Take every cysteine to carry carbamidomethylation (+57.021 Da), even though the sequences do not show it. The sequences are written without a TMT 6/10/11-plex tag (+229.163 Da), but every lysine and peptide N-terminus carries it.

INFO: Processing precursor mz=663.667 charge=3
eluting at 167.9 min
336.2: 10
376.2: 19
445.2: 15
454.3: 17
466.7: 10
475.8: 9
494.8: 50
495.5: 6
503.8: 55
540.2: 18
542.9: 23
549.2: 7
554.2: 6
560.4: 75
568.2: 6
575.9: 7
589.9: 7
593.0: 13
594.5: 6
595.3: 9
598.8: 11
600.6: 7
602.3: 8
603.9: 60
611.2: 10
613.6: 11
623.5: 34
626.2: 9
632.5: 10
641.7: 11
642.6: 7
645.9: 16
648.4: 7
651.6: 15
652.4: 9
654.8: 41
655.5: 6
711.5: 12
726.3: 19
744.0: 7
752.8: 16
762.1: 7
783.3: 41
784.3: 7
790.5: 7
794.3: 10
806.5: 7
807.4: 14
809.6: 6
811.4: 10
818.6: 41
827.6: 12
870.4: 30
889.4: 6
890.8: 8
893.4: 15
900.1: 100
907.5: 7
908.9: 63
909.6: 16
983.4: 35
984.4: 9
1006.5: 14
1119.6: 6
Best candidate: DLYANTVLSGGTTMYPG, probability 90%
Molecular formula: C85[13C]4H138N19[15N]O29S | Monoisotopic mass: 1987.9764 Da | Share of listed intensity explained: 57% | Bond coverage: 10 of 16 | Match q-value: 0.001 | Neutral mass: 1987.979 Da | Termini: one end was not made by the enzyme | Residues whose order the peaks leave open: D1-N5, G11-T12, P16-G17
Peak identities:
336.2	y3
568.2	y5
726.3	y7
783.3	y8
870.4	y9
983.4	y10
806.5	b5
907.5	b6
1006.5	b7
503.8	b7^2
1119.6	b8
560.4	b8^2
603.9	b9^2
632.5	b10^2
711.5	b12^2
762.1	b13^2
827.6	b14^2
908.9	b15^2
889.4	b6-H2O
623.5	b10-H2O^2
818.6	b14-H2O^2
900.1	b15-H2O^2
784.3	y8 iso1
984.4	y10 iso1

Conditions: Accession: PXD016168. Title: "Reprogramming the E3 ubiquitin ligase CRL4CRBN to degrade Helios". organism=Homo sapiens. Digest: trypsin. Instrument: Orbitrap Fusion Lumos (fragmentation by CID). The fragment scans are low resolution (about ±0.5 m/z).